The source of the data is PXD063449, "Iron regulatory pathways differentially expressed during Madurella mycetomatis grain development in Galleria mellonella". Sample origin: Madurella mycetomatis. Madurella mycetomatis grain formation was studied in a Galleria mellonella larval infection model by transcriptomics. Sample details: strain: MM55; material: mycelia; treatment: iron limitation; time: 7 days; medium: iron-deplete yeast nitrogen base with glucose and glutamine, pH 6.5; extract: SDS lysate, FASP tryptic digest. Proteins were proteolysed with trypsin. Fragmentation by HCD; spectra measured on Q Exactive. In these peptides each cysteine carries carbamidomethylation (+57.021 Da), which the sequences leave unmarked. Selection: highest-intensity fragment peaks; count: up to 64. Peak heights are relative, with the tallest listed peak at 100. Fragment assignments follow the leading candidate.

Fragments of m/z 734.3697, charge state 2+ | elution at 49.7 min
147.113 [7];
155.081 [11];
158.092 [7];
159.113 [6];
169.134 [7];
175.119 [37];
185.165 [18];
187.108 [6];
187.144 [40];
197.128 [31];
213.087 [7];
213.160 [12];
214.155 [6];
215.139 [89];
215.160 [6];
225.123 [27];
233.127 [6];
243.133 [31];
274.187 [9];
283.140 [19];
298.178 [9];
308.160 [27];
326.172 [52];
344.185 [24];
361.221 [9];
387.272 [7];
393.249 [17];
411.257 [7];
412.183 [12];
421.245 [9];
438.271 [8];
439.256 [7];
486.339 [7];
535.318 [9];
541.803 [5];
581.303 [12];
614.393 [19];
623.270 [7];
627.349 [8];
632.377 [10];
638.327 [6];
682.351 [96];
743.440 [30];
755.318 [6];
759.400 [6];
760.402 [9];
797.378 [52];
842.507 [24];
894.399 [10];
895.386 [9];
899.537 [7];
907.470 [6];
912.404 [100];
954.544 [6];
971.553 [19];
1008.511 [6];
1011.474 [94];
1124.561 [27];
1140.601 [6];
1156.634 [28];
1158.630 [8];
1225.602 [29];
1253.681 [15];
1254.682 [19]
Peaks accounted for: 175.12 y1; 274.19 y2; 361.22 y3; 581.30 y5; 682.35 y6; 797.38 y7; 912.40 y8; 1011.47 y9; 1124.56 y10; 1225.60 y11; 243.13 b2; 344.19 b3; 158.09 y1-NH3; 894.40 y8-H2O; 895.39 y8-NH3; 225.12 b2-H2O; 326.17 b3-H2O; 439.26 b4-H2O; 215.14 a2; 159.11 internal-SV-CO; 185.17 internal-LV-CO; 187.11 internal-SV; 213.16 internal-LV
Possible sequences:
  ELTLVDDTGYSVR, confident, 99%
PTMs: none
Elemental formula: C63H102N16O24
Theoretical neutral mass: 1466.7253 Da
Mass error: -0.3 ppm
Source protein: Replication protein A subunit (MMYC01_202965, A0A175WDP8)
Species: Madurella mycetomatis
Measured neutral mass: 1466.725 Da
Order not fixed by the main ion series: E1-L2, G9-Y10